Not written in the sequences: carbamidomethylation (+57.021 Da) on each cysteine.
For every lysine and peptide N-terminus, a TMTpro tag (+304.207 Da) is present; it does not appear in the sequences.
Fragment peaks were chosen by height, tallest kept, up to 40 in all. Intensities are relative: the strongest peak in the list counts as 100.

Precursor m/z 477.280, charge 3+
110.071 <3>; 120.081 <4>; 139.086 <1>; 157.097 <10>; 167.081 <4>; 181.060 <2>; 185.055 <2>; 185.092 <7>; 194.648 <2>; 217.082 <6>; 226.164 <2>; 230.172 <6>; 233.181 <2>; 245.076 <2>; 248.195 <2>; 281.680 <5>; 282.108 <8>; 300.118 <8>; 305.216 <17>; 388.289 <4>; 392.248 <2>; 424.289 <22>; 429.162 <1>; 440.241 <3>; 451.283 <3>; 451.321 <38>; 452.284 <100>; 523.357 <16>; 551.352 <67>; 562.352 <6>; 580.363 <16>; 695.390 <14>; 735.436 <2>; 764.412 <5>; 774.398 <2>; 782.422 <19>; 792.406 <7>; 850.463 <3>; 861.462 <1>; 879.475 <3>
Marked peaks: y1 = 451.32, y1++ = 226.16, y2 = 580.36, y3 = 695.39, y4 = 782.42, y5 = 879.48, y5++ = 440.24, b1 = 452.28, b2 = 551.35, b4 = 735.44, b5 = 850.46, y2-H2O = 562.35, y2-H2O++ = 281.68, y4-H2O = 764.41, y5-H2O = 861.46, a1 = 424.29, a2 = 523.36, int(PS-CO) = 157.10, int(PS-H2O) = 167.08, int(PS) = 185.09, int(DE-CO) = 217.08, int(DE) = 245.08, int(PSD-H2O) = 282.11, int(PSD) = 300.12, int(PSDE) = 429.16, immonium F = 120.08, intact tag = 305.22
Candidate peptides:
1) FVPSDEK	0.99
Modifications: only the fixed ones | Chemical formula: C53[13C]14H106N10[15N]4O19 | Monoisotopic mass: 1428.8110 Da | Share of listed intensity explained: 91% | Bonds covered: 6 of 6 | Observed mass: 1428.818 Da

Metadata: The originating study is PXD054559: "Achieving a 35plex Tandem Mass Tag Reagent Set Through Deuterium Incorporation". organism=Homo sapiens. The sample: material: cells. Proteins were cut into peptides with trypsin. Which fragmentation method? HCD.